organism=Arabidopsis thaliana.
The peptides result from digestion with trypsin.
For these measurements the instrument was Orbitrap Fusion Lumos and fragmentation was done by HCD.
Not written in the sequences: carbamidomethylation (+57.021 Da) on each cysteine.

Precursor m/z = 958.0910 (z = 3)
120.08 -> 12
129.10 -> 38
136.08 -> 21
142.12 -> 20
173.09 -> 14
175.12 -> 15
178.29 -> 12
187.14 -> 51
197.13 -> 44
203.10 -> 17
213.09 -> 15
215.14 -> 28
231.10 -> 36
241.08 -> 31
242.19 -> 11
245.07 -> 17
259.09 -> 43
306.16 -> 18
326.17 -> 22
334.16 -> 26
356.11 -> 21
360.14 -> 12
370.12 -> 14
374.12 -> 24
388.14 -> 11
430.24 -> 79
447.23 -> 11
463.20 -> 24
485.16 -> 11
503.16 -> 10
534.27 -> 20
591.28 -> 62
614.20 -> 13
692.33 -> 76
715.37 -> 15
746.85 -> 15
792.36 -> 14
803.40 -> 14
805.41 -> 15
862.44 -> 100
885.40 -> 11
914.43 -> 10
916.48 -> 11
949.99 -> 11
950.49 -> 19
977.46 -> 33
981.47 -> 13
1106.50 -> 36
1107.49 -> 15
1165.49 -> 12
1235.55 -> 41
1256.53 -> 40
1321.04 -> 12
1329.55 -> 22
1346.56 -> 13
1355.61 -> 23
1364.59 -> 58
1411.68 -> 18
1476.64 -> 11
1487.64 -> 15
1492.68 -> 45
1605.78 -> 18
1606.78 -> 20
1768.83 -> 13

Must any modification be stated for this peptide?
None to report.

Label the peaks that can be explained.
y(1)+ +R 175.12; y(4)+ +GNT 447.23; y(5)+ +S 534.27; y(6)+ +G 591.28; y(7)+ +T 692.33; y(8)+ +L 805.41; y(9)+ +G 862.44; y(10)+ +D 977.46; y(11)+ +E 1106.50; y(12)+ +E 1235.55; y(13)+ +E 1364.59; y(14)+ +K 1492.68; y(14)++ 746.85; y(15)+ +L 1605.78; y(15)++ 803.40; y(16)+ +Y 1768.83; y(23)++ 1329.55; b(2)+ +IT 215.14; y(22)-NH3++ 1256.53; y(23)-NH3++ 1321.04; b(2)-H2O+ 197.13; b(3)-H2O+ 326.17; a(2)+ 187.14; internal-TE-CO 203.10; internal-TE-H2O 213.09; internal-TE 231.10; internal-EE-H2O 241.08; internal-LK 242.19; internal-ED 245.07; internal-EE 259.09; internal-EED-H2O 356.11; internal-TEE 360.14; internal-EEE-H2O 370.12; internal-EED 374.12; internal-EEE 388.14; internal-EEED 503.16; imm(Y) 136.08; y(15)+ M+1 1606.78

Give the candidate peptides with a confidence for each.
ITEEEEDEEYLKEEEDGLTGSGNTR
Chance of being right: 0.99

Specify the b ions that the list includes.
b2.

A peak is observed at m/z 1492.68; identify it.
The signal at m/z 1492.68 corresponds to y(14)+, namely the last 14 residues (KEEEDGLTGSGNTR), charge 1+.